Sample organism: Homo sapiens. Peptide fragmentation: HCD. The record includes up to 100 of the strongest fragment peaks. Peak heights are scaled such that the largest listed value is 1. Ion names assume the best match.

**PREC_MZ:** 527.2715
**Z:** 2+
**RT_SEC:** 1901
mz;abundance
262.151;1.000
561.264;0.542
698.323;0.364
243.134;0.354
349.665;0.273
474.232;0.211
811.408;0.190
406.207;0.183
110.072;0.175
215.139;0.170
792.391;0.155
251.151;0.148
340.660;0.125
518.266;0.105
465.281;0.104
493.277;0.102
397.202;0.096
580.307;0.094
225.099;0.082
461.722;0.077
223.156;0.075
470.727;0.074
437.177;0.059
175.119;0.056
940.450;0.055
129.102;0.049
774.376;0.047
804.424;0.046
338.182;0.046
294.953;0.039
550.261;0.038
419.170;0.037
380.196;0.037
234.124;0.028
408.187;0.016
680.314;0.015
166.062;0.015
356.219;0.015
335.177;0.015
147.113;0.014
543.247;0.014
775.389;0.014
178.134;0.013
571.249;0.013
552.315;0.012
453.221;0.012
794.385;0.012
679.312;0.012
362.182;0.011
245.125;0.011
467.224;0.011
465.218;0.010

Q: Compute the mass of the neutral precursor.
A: 1052.528 Da. Working: subtract the proton mass 1.00728 from the m/z, then multiply by 2.

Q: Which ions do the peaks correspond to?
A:
175.119,y1
262.151,y2
474.232,y4
561.264,y5
698.323,y6
349.665,y6(2+)
811.408,y7
406.207,y7(2+)
940.450,y8
470.727,y8(2+)
243.134,b2
356.219,b3
493.277,b4
580.307,b5
792.391,b7
245.125,y2-NH3
680.314,y6-H2O
340.660,y6-H2O(2+)
794.385,y7-NH3
397.202,y7-H2O(2+)
461.722,y8-H2O(2+)
774.376,b7-H2O
215.139,a2
465.281,a4
552.315,a5
518.266,prec-H2O(2+)
223.156,internal LH-CO
225.099,internal HS
251.151,internal LH
338.182,internal LHS
362.182,internal ELH-H2O
380.196,internal ELH
437.177,internal HSPD
467.224,internal ELHS
110.072,imm(H)

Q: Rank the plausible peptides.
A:
- IELHSPDSR (high)

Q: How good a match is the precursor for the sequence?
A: Theory gives m/z 527.2698; the error is then +3.2 ppm.

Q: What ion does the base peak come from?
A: m/z 262.151, ion y2, the last 2 residues (SR), charge 1+.

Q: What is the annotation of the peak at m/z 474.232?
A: It is y4 at m/z 474.232: the last 4 residues (PDSR), charge 1+.